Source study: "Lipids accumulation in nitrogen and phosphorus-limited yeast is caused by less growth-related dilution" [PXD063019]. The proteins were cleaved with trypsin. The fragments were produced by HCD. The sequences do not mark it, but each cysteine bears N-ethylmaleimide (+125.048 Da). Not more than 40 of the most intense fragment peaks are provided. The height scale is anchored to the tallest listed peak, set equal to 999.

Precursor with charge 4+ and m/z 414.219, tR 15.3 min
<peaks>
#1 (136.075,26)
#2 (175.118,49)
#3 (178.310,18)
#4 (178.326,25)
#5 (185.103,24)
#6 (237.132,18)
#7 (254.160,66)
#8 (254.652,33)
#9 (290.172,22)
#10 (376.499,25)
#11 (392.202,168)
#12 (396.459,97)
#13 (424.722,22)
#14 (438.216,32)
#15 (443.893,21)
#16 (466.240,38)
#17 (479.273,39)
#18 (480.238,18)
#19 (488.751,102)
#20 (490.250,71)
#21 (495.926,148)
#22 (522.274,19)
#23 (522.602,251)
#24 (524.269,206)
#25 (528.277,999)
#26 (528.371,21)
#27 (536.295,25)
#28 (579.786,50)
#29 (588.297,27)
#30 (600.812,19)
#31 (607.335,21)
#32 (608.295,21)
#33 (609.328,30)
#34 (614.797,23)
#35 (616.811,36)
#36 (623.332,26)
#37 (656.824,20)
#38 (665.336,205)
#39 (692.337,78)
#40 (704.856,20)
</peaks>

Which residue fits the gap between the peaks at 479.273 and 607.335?
That is a gap of 128.062, so it matches glutamine (Q) (residue mass 128.059).

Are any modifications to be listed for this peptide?
No reportable modification.

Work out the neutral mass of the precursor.
Result 1652.847 Da; calc: (m/z − 1.00728) × 4.

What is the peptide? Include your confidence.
{"APRPGQAQRPEGAYR": "high, 99%"}

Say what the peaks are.
y(1): 175.12
y(4): 466.24
y(6): 692.34
y(7) 2+: 424.72
y(8) 2+: 488.75
y(9) 2+: 524.27
y(10) 2+: 588.30
y(11) 2+: 616.81
y(12) 2+: 665.34
y(12) 3+: 443.89
y(13) 3+: 495.93
y(14) 3+: 528.28
y(14) 4+: 396.46
b(5): 479.27
b(6): 607.34
b(12) 2+: 623.33
y(8)-NH3 2+: 480.24
y(10)-NH3 2+: 579.79
y(11)-NH3 2+: 608.30
y(12)-NH3 2+: 656.82
PR internal: 254.16
PRPGQ internal: 536.30
imm. Y: 136.08